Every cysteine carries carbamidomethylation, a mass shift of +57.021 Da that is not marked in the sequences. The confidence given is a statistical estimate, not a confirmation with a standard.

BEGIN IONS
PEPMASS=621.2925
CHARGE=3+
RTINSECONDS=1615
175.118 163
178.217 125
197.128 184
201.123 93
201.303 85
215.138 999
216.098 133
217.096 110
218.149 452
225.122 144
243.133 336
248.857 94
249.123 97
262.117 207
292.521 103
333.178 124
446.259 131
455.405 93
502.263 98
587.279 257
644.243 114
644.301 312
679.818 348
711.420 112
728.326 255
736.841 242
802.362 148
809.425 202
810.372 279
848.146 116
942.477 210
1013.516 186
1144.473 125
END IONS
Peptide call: ELFNANCAACHKLDAK
Estimated confidence: 99%
Could also be: none
Modified residues: only the fixed ones | Theoretical neutral mass: 1860.8611 Da | Precursor mass error: -2.9 ppm | Share of listed intensity explained: 70% | Backbone bonds with an ion: 11 of 15 | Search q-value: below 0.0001 | Measured neutral mass: 1860.856 Da | Stretches of unproven order: E1-L2, A9-C10, H11-K12, A15-K16
Fragment assignments: 218.149 is y2 | 333.178 is y3 | 446.259 is y4 | 711.420 is y6 | 942.477 is y8 | 1013.516 is y9 | 587.279 is y10(2+) | 644.301 is y11(2+) | 679.818 is y12(2+) | 736.841 is y13(2+) | 810.372 is y14(2+) | 243.133 is b2 | 201.123 is y2-17 | 728.326 is y13-17(2+) | 225.122 is b2-18 | 215.138 is a2 | 262.117 is int FN

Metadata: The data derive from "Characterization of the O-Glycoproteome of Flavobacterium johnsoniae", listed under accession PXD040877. The biological source of the sample is Flavobacterium johnsoniae UW101. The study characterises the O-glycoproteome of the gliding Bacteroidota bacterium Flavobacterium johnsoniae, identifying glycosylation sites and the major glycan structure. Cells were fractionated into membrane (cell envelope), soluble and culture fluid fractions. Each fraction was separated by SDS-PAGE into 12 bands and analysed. Sample details: strain: UW101; extract: SDS-PAGE gel bands, trypsin digest. Proteolysis: trypsin. Spectrometer: Orbitrap Fusion Lumos.